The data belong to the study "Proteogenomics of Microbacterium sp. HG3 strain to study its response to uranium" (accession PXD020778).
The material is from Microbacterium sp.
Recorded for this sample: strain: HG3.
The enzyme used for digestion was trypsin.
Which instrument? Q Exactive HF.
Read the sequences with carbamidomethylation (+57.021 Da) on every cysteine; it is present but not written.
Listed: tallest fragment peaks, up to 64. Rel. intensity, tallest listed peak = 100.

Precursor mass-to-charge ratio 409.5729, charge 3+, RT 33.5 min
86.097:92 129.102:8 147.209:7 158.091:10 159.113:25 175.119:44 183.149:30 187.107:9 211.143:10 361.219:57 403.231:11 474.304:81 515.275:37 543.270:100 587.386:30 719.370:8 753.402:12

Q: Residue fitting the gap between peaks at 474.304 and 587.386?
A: The separation is 113.082, consistent with leucine or isoleucine (L/I) at residue mass 113.084.

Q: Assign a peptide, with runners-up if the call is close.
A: MRPSAPLLSVR
Posterior probability: 99%

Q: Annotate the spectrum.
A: 175.119 is y1 +R, 361.219 is y3 +SV, 474.304 is y4 +L, 587.386 is y5 +L, 543.270 is b5, 753.402 is b7 +PL, 158.091 is y1-NH3, 515.275 is a5, 159.113 is internal SV-CO, 183.149 is internal PL-CO, 187.107 is internal SV, 211.143 is internal PL, 86.097 is L/I immonium

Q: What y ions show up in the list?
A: y1, y3, y4 and y5.

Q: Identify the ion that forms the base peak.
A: The ion b5 gives the peak at m/z 543.270; it corresponds to the first 5 residues (MRPSA), charge 1+.

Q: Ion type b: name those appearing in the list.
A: b5 and b7.